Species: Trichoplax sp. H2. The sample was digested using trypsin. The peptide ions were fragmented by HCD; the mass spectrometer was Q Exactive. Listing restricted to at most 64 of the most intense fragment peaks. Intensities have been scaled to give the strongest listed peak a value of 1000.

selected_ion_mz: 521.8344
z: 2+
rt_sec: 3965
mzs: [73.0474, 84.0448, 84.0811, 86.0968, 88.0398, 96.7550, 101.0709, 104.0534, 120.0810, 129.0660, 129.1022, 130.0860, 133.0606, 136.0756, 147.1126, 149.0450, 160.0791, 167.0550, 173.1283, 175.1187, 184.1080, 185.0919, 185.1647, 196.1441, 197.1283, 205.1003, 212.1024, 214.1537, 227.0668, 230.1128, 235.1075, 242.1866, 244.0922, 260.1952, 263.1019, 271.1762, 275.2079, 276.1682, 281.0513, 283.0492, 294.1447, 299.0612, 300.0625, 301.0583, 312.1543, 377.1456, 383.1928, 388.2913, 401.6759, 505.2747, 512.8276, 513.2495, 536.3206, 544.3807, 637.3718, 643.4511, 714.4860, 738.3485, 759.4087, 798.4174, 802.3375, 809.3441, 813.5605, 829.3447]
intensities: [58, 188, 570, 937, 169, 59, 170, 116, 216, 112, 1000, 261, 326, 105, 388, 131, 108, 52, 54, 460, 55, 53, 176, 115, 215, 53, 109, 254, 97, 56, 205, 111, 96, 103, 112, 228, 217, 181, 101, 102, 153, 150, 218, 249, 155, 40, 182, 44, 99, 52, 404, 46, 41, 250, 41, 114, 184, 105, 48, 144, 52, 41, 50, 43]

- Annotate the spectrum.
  {"147.1126": "y1", "275.2079": "y2", "388.2913": "y3", "544.3807": "y5", "643.4511": "y6", "714.4860": "y7", "813.5605": "y8", "230.1128": "b2", "129.1022": "y1-H2O", "130.0860": "y1-NH3", "212.1024": "b2-H2O", "312.1543": "b3-NH3", "383.1928": "b4-NH3", "637.3718": "b7-H2O", "101.0709": "a1", "512.8276": "prec-H2O 2+", "84.0448": "Q-NH3 immonium", "84.0811": "K-NH3 immonium", "86.0968": "L/I immonium"}

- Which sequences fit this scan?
  QTVAVGVIKK (0.99)

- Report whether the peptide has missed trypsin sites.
  Yes; the enzyme missed 1, after K9.